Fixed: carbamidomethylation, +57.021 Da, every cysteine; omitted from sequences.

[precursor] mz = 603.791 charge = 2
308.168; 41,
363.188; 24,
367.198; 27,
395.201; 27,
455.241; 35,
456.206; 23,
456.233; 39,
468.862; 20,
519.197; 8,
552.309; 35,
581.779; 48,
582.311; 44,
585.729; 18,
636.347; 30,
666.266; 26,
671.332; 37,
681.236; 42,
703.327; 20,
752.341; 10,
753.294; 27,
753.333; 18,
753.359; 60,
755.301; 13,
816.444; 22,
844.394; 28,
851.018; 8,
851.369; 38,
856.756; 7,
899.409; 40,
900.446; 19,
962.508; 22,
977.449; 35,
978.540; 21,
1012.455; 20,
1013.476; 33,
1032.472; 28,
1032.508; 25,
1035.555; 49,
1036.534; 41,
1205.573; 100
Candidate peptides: unknown

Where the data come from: Material from Mus musculus was analysed. Conditions of this sample: method: nanoLC-MS/MS, timsTOF Pro. The peptides come from proteins digested with trypsin.